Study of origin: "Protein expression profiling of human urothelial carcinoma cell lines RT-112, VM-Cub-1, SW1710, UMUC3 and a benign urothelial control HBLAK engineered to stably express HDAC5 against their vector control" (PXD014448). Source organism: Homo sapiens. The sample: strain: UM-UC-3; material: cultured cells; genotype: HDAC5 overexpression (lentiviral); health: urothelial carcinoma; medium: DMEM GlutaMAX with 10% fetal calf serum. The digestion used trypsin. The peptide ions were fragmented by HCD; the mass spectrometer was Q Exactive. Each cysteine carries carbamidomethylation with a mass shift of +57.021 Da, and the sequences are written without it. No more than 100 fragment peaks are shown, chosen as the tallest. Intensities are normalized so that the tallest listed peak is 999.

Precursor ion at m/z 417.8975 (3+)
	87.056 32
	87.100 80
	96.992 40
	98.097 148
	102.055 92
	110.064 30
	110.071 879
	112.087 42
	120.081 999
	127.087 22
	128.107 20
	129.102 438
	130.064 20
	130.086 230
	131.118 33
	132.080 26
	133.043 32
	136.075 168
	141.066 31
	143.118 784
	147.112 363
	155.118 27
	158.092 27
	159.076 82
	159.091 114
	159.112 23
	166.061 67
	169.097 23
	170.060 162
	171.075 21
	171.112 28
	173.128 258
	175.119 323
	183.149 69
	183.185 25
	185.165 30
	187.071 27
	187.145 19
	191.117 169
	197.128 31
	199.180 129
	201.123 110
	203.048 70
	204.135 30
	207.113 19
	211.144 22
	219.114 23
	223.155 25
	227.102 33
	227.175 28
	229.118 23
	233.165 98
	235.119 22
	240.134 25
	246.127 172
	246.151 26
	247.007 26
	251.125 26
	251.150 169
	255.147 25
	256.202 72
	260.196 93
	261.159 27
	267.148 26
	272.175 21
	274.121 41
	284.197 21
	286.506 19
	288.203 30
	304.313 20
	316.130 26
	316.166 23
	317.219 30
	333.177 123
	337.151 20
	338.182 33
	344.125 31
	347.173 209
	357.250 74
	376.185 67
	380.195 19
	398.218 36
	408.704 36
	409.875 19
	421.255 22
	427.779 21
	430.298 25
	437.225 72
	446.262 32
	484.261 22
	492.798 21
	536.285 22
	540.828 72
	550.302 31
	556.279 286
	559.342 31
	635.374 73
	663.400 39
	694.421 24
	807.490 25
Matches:
1. TYVESILEGIK | 90%
PTMs: none
Molecular formula: C57H94N12O19
Precursor error: -4.1 ppm
Backbone bonds with an ion: 5 of 10
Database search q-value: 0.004
Source protein: N6-Methyl-AMP deaminase (MAPDA, Q6DHV7)
Residues the ladder does not order: T1-I6
Fragment assignments: 147.112 (y1) | 260.196 (y2) | 317.219 (y3) | 159.112 (y3++) | 446.262 (y4) | 559.342 (y5) | 129.102 (y1-H2O) | 130.086 (y1-NH3) | 102.055 (imm E) | 136.075 (imm Y)